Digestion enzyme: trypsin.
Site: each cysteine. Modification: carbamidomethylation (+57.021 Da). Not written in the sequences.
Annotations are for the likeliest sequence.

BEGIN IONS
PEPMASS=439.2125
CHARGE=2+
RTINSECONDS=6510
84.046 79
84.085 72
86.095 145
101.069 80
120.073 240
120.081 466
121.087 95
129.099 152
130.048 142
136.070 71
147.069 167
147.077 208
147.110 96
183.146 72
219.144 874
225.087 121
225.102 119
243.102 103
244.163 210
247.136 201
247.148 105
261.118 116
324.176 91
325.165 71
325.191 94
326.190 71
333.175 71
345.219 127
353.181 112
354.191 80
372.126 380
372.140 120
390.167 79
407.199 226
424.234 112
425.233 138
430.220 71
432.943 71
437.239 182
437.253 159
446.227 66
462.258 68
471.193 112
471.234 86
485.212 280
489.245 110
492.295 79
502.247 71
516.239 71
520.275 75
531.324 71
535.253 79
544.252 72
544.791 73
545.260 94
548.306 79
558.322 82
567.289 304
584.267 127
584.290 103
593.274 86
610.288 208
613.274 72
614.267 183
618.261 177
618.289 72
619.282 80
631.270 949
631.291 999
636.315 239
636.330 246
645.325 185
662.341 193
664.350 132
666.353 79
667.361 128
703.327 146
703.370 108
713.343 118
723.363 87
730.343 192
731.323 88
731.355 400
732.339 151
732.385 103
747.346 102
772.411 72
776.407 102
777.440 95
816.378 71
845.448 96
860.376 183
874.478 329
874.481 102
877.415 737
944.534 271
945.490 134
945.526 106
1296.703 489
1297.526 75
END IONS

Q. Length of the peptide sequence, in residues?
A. Peptide length = 7 residues.

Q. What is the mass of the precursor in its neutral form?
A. Mass (neutral) 876.410 Da, computed as (m/z − 1.00728) × 2.

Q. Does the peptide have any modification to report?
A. Yes. Modification entry: oxidation on M5.

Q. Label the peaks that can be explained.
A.
631.291 y5
120.081 imm. F
731.355 b6
567.289 y5-64
407.199 y3
147.077 y1
730.343 y6
614.267 y5-17
618.261 b5
86.095 imm. L/I
130.048 y1-17
667.361 b6-64
713.343 b6-18
247.148 b2
471.234 b4
666.353 y6-64
390.167 y3-17
544.252 y4
613.274 y5-18

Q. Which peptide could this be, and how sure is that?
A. FVSHM(ox)LQ
Posterior probability: 0.99